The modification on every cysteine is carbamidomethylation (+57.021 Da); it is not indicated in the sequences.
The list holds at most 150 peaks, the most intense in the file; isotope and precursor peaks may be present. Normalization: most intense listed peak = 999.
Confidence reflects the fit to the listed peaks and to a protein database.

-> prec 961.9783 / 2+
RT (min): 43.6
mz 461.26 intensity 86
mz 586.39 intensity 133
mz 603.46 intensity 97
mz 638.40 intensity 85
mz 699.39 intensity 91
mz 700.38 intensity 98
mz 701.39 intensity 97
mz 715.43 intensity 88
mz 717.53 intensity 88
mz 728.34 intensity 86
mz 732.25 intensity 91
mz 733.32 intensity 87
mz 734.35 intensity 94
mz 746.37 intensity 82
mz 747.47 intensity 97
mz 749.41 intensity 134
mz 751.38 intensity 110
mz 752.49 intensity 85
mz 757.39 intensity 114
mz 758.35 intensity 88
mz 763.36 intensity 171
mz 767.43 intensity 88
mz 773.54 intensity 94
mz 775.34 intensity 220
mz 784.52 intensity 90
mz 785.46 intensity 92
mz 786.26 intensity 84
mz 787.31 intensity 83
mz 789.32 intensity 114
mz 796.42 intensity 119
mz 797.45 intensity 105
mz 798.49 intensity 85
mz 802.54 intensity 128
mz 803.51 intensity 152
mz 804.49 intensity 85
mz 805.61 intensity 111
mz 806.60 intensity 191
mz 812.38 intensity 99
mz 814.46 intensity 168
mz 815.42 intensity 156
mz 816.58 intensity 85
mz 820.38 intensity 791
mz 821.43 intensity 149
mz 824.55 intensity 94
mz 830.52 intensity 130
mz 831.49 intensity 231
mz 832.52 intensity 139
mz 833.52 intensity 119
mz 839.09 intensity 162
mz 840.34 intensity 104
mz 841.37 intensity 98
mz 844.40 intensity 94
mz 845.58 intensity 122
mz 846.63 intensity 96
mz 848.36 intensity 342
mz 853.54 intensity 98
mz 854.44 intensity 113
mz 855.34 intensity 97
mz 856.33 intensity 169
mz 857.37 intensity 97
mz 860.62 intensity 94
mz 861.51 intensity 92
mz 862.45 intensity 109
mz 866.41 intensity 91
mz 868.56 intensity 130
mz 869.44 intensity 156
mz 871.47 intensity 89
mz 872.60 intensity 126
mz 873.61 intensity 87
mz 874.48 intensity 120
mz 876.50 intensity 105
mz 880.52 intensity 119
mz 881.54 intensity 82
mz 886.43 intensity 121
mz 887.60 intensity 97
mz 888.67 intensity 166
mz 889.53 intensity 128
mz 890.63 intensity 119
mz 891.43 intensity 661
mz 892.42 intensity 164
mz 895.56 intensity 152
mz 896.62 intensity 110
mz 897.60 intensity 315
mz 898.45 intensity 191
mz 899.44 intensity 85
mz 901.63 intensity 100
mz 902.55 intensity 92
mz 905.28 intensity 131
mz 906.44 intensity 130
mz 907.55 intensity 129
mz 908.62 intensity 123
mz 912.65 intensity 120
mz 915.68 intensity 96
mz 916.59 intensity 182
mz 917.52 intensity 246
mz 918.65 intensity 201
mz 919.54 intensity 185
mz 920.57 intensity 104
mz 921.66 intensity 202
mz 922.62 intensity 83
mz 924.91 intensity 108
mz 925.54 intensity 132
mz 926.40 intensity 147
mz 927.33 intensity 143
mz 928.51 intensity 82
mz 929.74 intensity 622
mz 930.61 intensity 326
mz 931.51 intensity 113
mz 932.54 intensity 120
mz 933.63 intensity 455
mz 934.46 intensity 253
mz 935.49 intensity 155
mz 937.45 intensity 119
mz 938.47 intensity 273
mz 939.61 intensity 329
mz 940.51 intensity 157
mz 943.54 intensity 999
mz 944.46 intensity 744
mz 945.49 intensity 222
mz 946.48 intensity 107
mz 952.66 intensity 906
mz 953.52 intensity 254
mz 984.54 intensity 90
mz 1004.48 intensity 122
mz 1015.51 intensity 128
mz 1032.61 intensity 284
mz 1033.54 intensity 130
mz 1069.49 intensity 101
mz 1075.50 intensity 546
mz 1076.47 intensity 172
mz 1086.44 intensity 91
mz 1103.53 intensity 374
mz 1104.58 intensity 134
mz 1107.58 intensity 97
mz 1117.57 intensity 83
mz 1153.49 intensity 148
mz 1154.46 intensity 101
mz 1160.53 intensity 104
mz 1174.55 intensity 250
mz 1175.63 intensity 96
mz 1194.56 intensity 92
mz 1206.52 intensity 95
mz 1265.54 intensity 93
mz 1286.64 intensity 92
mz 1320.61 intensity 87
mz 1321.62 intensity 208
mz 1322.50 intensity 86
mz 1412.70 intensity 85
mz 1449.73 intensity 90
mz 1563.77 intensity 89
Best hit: VM[Oxidation]INQFVLAAGCAADQAK - 98%
PTMs: oxidation on M2
Error: +1.6 ppm
Share of listed intensity explained: 33%
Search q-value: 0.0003
Peptide ends: one end was not made by the enzyme
Stretches of unproven order: V1-I3, L8-A9, D15-K18
Explained peaks: 461.26 y4, 732.25 b6-17, 749.41 b6, 763.36 y7, 820.38 y8, 821.43 y8 isotope, 848.36 b7, 891.43 y9, 892.42 y9 isotope, 943.54 b8-18, 944.46 b8-18 isotope, 952.66 parent-18^2+, 1015.51 b9-17, 1032.61 b9, 1033.54 b9 isotope, 1075.50 y11, 1076.47 y11 isotope, 1103.53 b10, 1104.58 b10 isotope, 1160.53 b11, 1174.55 y12, 1175.63 y12 isotope, 1320.61 b12, 1321.62 y13, 1322.50 y13 isotope, 1449.73 y14, 1563.77 y15

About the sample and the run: Recorded for this sample: run type: standard; material: synthetic tryptic peptide pool. Instrument and fragmentation method: Orbitrap Fusion ETD, CID. Low-resolution MS/MS; allow 0.5 m/z on fragment masses. Sample: chemically synthesised peptides.